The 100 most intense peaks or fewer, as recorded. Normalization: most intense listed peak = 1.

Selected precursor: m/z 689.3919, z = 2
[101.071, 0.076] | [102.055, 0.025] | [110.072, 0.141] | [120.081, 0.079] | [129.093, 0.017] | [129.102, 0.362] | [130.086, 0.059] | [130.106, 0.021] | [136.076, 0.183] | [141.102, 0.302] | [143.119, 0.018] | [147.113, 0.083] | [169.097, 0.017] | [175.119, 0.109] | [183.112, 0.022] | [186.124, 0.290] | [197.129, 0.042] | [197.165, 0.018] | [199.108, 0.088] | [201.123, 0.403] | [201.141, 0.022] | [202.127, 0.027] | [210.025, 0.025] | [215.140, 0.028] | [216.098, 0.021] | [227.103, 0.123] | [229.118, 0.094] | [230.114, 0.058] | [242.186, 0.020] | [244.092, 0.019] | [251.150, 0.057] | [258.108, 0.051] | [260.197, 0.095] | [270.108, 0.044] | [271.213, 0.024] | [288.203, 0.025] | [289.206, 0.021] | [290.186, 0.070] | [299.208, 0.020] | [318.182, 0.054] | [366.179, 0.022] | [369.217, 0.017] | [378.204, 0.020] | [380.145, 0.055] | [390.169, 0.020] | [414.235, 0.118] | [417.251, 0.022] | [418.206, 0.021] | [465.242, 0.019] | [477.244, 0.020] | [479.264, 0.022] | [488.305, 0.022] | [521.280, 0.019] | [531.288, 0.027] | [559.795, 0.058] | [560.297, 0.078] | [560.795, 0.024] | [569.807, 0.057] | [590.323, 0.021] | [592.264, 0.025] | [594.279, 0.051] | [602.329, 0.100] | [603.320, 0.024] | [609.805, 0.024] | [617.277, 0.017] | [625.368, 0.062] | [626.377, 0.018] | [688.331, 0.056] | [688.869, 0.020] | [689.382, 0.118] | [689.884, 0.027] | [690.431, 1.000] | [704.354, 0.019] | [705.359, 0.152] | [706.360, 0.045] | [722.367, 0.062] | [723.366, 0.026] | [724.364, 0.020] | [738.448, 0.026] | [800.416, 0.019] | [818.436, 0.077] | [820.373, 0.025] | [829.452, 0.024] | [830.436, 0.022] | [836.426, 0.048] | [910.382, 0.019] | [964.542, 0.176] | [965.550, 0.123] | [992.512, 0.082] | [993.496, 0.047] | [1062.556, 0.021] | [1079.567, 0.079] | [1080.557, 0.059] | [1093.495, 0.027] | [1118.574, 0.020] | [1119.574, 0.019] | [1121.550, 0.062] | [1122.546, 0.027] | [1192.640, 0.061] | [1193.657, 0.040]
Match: K[Carbamidomethyl]LDPELHLDIK
Chance of being right: 0.65
Other contenders: [Carbamidomethyl]-KLDPELHLDIK, 0.25
Same sequence; the site is what is uncertain.
From protein: Interleukin enhancer-binding factor 2 (ILF2, Q12905) | Organism: Homo sapiens | Neutral mass: 1376.769 Da
Ion assignments for the leading candidate:
102.06: immonium E
110.07: immonium H
129.10: y1-H2O+
130.09: y1-NH3+
130.11: y1-H2O+ 13C
147.11: y1+
242.19: y2-H2O+
260.20: y2+
271.21: a2+
299.21: b2+
366.18: int(HLD)
414.24: b3+
477.24: int(PELH)
488.31: y4+
531.29: y9-H2O++
559.80: b9++
560.30: b9++ 13C
560.80: b9++ 13C2
625.37: y5+
626.38: y5+ 13C
705.36: int(PELHLD)
706.36: int(PELHLD) 13C
738.45: y6+
964.54: y8+
965.55: y8+ 13C
1062.56: y9-NH3+
1079.57: y9+
1118.57: b9+
1119.57: b9+ 13C
1192.64: y10+

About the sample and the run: This one is from Homo sapiens. Protease: trypsin. The fragmentation method was HCD, and the measurements were made on Q Exactive HF.